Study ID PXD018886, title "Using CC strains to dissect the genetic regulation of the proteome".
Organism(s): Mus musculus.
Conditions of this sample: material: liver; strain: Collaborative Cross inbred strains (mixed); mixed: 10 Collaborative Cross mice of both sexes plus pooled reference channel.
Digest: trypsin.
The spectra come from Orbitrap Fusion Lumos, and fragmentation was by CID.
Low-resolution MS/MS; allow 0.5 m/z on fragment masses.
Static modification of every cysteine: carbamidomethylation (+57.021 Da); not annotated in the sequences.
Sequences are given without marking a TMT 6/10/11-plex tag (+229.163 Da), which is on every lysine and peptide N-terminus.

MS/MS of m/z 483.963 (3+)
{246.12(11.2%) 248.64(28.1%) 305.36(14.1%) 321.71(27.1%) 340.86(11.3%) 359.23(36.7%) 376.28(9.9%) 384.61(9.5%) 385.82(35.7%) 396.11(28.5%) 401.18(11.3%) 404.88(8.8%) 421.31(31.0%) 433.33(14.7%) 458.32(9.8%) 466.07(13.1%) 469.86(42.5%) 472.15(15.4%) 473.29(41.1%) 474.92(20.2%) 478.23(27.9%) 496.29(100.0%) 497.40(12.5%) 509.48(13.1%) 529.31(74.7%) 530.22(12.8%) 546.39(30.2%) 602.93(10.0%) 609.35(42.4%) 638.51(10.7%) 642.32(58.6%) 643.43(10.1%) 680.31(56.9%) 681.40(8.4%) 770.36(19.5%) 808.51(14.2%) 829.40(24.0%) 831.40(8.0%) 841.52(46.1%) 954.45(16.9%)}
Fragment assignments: 246.12 -> y2+ +AR, 359.23 -> y3+ +L, 496.29 -> y4+ +H, 248.64 -> y4++, 609.35 -> y5+ +I, 305.36 -> y5++, 680.31 -> y6+ +A, 340.86 -> y6++, 808.51 -> y7+ +Q, 404.88 -> y7++, 458.32 -> b2+ +VE, 529.31 -> b3+ +A, 642.32 -> b4+ +L, 770.36 -> b5+ +Q, 385.82 -> b5++, 841.52 -> b6+ +A, 421.31 -> b6++, 954.45 -> b7+ +I, 546.39 -> b8++ +H, 602.93 -> b9++ +L, 638.51 -> b10++ +A, 497.40 -> y4+ M+1, 530.22 -> b3+ M+1, 643.43 -> b4+ M+1, 681.40 -> y6+ M+1
Proposed peptide: VEALQAIHLAR
Reliability: 99%
Formula: C62[13C]4H113N18[15N]O17
Theoretical neutral mass: 1448.8666 Da
Share of listed intensity explained: 70%
Cleavages seen: 9 of 10
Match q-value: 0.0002
Protein match: Peroxisome assembly protein 26 (Pex26, Q8BGI5)
Residues: 189-199
Protein's organism: Mus musculus
Residues whose order the peaks leave open: V1-E2